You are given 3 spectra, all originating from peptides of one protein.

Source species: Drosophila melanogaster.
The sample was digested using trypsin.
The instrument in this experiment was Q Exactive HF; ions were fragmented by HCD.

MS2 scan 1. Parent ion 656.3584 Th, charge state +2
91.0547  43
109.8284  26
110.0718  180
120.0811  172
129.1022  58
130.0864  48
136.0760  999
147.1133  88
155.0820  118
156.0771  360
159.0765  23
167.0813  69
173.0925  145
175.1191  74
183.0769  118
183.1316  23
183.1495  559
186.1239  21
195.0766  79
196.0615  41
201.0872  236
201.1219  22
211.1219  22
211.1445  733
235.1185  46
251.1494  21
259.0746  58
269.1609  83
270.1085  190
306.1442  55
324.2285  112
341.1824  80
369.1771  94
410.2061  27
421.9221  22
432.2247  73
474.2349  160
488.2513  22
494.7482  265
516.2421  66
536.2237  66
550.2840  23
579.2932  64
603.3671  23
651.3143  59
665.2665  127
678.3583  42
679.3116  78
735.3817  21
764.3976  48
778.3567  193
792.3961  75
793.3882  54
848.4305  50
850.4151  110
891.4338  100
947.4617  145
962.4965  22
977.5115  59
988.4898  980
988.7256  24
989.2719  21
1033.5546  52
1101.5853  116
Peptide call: LPIPLLENSC[+57.0215]R
Reliability: secure, 99%
Alternative assignments: none close
Assignments:
- y1, 175.12
- a2, 183.15
- b2, 211.14
- b3, 324.23
- y8^2+, 494.75
- y4, 536.22
- y5, 665.27
- y6, 778.36
- y7, 891.43
- y8, 988.49

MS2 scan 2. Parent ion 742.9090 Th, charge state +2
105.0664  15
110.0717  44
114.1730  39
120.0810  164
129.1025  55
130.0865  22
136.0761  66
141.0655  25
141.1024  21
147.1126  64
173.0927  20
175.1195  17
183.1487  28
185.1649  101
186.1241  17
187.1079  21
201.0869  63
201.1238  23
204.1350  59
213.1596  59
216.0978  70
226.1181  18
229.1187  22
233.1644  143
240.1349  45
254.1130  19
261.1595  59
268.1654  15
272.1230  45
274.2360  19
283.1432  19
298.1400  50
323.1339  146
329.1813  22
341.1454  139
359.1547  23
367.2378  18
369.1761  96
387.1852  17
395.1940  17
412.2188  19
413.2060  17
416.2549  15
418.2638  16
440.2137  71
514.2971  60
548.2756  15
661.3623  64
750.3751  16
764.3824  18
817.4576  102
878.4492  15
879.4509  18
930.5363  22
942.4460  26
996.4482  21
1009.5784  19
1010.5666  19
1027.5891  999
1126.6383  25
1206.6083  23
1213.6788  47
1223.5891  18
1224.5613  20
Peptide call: EAASVPLGVLTSGQR
Reliability: secure, 99%
Alternative assignments: none close
Assignments:
- a2, 173.09
- y1, 175.12
- internal VL-CO, 185.16
- internal SV, 187.11
- b2, 201.09
- internal VL, 213.16
- b3-H2O, 254.11
- internal PLG, 268.17
- b3, 272.12
- internal AASV, 329.18
- b4-H2O, 341.15
- b4, 359.15
- b5-H2O, 440.21
- y10^2+, 514.30
- y5, 548.28
- y6, 661.36
- y8, 817.46
- y9, 930.54
- y10-H2O, 1009.58
- y10-NH3, 1010.57
- y10, 1027.59
- y12, 1213.68

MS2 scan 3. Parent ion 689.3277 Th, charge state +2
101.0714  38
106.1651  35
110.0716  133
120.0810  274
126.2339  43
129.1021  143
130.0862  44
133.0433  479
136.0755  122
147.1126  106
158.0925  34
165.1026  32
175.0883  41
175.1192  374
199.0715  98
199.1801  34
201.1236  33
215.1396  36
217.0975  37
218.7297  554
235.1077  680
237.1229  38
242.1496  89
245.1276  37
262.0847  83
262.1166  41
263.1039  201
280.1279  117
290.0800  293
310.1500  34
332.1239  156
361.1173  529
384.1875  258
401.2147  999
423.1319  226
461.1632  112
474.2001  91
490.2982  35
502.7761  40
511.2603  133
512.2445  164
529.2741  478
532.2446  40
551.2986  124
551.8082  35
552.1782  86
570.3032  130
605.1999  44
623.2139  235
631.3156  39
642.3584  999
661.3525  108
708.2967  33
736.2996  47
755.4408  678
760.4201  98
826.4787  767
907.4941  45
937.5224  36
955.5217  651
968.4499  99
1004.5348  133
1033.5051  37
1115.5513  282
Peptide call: DFC[+57.0215]EAILQPER
Reliability: secure, 99%
Alternative assignments: none close
Assignments:
- immonium Q, 101.07
- immonium F, 120.08
- immonium C(cam), 133.04
- y1-NH3, 158.09
- y1, 175.12
- a2, 235.11
- internal LQ, 242.15
- internal C[+57.0215]E-CO, 262.08
- b2, 263.10
- internal C[+57.0215]E, 290.08
- internal C[+57.0215]EA, 361.12
- y3-NH3, 384.19
- y3, 401.21
- b3, 423.13
- internal C[+57.0215]EAI, 474.20
- y4-H2O, 511.26
- y4-NH3, 512.24
- y4, 529.27
- b4, 552.18
- b5-H2O, 605.20
- b5, 623.21
- y5, 642.36
- b6, 736.30
- y6, 755.44
- y7, 826.48
- y8, 955.52
- y9, 1115.55

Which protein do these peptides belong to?
SD01848p (CPT2, Q8MQY1).

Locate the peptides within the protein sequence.
LPIPLLENSCR (77-87), EAASVPLGVLTSGQR (309-323), DFCEAILQPER (546-556).

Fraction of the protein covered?
Coverage 5% (37/696 residues).